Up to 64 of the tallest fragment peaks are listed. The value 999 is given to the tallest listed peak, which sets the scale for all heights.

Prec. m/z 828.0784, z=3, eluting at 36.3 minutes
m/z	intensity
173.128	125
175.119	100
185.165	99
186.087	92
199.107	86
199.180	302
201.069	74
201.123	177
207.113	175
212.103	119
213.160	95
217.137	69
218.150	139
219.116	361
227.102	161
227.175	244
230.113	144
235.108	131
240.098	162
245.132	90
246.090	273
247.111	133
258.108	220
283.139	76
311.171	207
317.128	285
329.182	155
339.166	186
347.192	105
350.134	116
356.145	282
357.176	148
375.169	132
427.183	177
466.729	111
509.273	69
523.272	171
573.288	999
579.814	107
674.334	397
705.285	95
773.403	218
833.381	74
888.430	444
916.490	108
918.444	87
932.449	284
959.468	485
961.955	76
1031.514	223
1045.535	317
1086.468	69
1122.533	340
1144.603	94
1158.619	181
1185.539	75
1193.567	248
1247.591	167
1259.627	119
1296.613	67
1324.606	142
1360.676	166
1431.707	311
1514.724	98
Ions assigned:
  573.288 y5
  959.468 y9
  888.430 y8
  674.334 y6
  219.116 a2
  1122.533 y10
  1045.535 b9
  199.180 int II-CO
  932.449 b8
  356.145 int PEE
  1193.567 y11
  227.175 int II
  773.403 y7
  311.171 b3-CH4SO
  1158.619 b10
  201.123 y2-NH3
  427.183 int PEEA
  207.113 int AY-CO
  523.272 b9^2
  227.102 int PE
  329.182 y3-H2O
  230.113 int QT
  1324.606 y12
  218.150 y2
  247.111 b2
  375.169 b3
  235.108 int AY
  212.103 int QT-H2O
  350.134 int YAD
  466.729 b8^2
  579.814 b10^2
  347.192 y3
  185.165 int VI-CO
  213.160 int VI
  705.285 b6
  245.132 int IM
  199.107 int TP
  833.381 b7
  217.137 int IM-CO
Best candidate: M(+15.99)VQTNDKVIIMAYADVTPEEAK
ID confidence: very strong
Calculated monoisotopic mass: 2481.2131 Da; Precursor mass error: +0.1 ppm; Protein: Aspartate 1-decarboxylase (panD, A0AAQ2UB08); Residues: 78-99; Organism: Roseburia intestinalis; Residues the ladder does not order: M1-V2, T4-D6, P18-E19, A21-K22

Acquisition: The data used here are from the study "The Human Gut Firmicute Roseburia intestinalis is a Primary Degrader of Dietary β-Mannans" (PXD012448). Organism of origin: Roseburia intestinalis L1-82. The sample: strain: L1-82; genome: PRJNA30005; medium: YCFA with 0.5% glucose; time: mid-exponential phase. Digestion protease: trypsin. Data were collected with HCD fragmentation on Q Exactive.